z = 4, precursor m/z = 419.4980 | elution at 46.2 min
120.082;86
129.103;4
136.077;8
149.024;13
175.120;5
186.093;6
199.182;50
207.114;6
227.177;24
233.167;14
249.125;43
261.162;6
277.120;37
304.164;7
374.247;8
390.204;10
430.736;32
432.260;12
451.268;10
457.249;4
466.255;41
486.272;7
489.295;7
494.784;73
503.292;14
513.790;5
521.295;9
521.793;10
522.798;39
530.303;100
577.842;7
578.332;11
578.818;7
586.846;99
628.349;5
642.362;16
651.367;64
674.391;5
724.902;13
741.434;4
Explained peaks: 432.260 y3 +ERK, 674.391 y5 +IE, 451.268 y7++ +AR, 494.784 y8++ +S, 530.303 y9++ +A, 586.846 y10++ +I, 651.367 y11++ +E, 724.902 y12++ +F, 521.295 y13+++ +L, 227.177 b2 +LL, 374.247 b3 +F, 503.292 b4 +E, 129.103 y1-H2O, 486.272 y8-NH3++, 521.793 y9-NH3++, 577.842 y10-H2O++, 578.332 y10-NH3++, 642.362 y11-H2O++, 199.182 a2, 233.167 int. LF-CO, 249.125 int. FE-CO, 261.162 int. LF, 277.120 int. FE, 390.204 int. LFE, 120.082 immonium F
Possible identities: {"LLFEIASARIEERK": "99%"}
Modified residues: none
Calculated monoisotopic mass: 1673.9465 Da
Bonds covered: 9 of 13

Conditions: Sample species: Homo sapiens. Digested with trypsin. Precursor fragmentation: HCD.